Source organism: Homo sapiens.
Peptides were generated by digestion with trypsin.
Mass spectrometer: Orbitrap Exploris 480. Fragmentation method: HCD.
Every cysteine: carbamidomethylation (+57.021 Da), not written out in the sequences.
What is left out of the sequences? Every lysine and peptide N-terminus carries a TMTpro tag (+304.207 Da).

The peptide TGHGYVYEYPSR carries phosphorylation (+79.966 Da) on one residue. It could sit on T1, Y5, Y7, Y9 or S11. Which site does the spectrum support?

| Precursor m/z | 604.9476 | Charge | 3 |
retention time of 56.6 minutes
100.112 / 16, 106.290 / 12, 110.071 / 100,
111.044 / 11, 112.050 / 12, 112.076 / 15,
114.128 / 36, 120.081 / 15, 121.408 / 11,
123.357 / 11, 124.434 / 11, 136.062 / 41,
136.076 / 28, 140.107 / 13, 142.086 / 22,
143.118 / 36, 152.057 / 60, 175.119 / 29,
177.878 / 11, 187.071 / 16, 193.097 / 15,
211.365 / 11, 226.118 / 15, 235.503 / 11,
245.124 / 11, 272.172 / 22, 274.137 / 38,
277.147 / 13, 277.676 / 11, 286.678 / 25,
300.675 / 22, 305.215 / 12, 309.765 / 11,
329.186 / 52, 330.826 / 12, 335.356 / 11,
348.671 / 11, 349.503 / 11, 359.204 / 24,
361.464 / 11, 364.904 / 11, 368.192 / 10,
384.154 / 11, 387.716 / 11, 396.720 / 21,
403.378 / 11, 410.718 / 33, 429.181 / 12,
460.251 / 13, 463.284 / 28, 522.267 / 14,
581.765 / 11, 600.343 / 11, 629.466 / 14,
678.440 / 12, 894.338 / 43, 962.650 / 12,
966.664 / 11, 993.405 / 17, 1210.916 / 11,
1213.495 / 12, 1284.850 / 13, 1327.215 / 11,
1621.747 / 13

Judged by b(5)++ at 410.718, y(6) at 894.338 and y(7) at 993.405, the fit is to Y7 and not to Y5. The observation of y(4) at 522.267 and b(7)++ at 581.765 is consistent with Y7 and inconsistent with Y9. Fits Y7, not S11: y(3) at 359.204, y(4) at 522.267 and b(7)++ at 581.765. The site turns out to be Y7: TGHGYVY[Phospho]EYPSR.

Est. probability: 98%
Fragment ions:
  110.071 Imm-H
  329.186 b(4)++
  894.338 y(6)
  410.718 b(5)++
  175.119 y(1)
  463.284 b(2)
  136.076 Imm-Y
  359.204 y(3)
  300.675 b(3)++
  993.405 y(7)
  522.267 y(4)
  460.251 b(6)++
  1213.495 y(9)
  305.215 cleaved tag
  600.343 b(3)
  581.765 b(7)++
  245.124 y(2)-NH3